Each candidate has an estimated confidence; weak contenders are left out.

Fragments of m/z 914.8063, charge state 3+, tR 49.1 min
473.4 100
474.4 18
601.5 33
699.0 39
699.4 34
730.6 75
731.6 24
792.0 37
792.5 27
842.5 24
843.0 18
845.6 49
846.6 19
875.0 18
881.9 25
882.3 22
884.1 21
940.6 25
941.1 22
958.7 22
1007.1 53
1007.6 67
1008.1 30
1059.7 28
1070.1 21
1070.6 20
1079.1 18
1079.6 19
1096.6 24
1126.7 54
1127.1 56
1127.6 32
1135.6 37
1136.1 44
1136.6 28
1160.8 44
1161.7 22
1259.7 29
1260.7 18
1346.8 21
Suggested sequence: [TMT6plex]-ADANPPATEYHWTTLN[Deamidated]GSLPK[TMT6plex] - high, 99%
PTMs: a TMT 6/10/11-plex tag on the N-terminus, deamidation on N16 and a TMT 6/10/11-plex tag on K21 | Chemical formula: C118[13C]8H190N28[15N]2O38 | Explained intensity: 65% | Protein match: Nectin-1 (Nectin1, Q9JKF6) | Protein positions: 271-291 | Observed mass: 2741.397 Da | Stretches of unproven order: A1-N4, P5-E9, G17-S18, P20-K21
Fragment assignments: y2 473.4, y5 730.6, y6 845.6, y7 958.7, y8 1059.7, y9 1160.8, y10 1346.8, b4 601.5, b9 1096.6, b10 1259.7, b11^2 699.0, b12^2 792.0, b13^2 842.5, b16^2 1007.1, b18^2 1079.1, b19^2 1135.6, b14-H2O^2 884.1, b18-H2O^2 1070.1, b19-H2O^2 1126.7, b15-H2O^2 or y7-H2O 940.6, y2+i 474.4, y5+i 731.6, y6+i 846.6, y9+i 1161.7, b10+i 1260.7

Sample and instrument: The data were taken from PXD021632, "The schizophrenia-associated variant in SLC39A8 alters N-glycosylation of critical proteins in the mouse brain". Sample source (organism): Mus musculus. Sample details: material: cerebral cortex; time: adult; extract: N-glycopeptides (HILIC and multi-lectin enrichment, PNGase F deglycosylated); fraction: 9. Enzyme used for proteolysis: trypsin. The mass spectrometer used was Orbitrap Fusion Lumos, with CID as the fragmentation method. Fragment masses are of low resolution, good to about 0.5 m/z.